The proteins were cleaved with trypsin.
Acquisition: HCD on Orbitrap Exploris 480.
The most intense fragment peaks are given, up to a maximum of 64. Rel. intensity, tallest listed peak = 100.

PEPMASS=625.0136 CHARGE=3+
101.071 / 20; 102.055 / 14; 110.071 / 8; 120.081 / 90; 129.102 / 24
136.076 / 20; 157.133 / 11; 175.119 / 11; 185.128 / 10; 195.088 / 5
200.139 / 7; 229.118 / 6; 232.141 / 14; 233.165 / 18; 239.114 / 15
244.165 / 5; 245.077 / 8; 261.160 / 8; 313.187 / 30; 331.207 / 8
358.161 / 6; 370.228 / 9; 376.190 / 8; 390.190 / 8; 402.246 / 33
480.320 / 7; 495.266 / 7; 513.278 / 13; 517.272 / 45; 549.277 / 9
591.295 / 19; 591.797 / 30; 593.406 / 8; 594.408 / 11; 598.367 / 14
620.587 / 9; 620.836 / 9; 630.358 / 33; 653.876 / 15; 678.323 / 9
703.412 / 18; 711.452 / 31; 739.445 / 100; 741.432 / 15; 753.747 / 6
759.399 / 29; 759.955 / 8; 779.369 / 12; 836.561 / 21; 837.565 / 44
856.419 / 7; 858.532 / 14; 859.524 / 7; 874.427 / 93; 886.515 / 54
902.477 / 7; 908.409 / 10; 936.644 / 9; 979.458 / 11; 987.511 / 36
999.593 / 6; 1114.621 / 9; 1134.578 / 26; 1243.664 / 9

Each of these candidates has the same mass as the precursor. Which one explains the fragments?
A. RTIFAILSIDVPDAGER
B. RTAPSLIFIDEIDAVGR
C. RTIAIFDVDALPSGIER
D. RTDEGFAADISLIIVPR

B, sequence RTAPSLIFIDEIDAVGR. Match counts for b and y ions: 1 for A, 17 for B, 1 for C and 1 for D.

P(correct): 0.99
Fragment matches:
m/z 175.119: y(1)
m/z 232.141: y(2)
m/z 331.207: y(3)
m/z 402.246: y(4)
m/z 517.272: y(5)
m/z 630.358: y(6)
m/z 759.399: y(7)
m/z 874.427: y(8)
m/z 987.511: y(9)
m/z 1134.578: y(10)
m/z 513.278: b(5)
m/z 739.445: b(7)
m/z 370.228: b(7)++
m/z 886.515: b(8)
m/z 999.593: b(9)
m/z 1114.621: b(10)
m/z 1243.664: b(11)
m/z 856.419: y(8)-H2O
m/z 495.266: b(5)-H2O
m/z 711.452: a(7)
m/z 229.118: internal-ID
m/z 233.165: internal-IF-CO
m/z 245.077: internal-DE
m/z 261.160: internal-IF
m/z 358.161: internal-IDE
m/z 102.055: Imm-E
m/z 120.081: Imm-F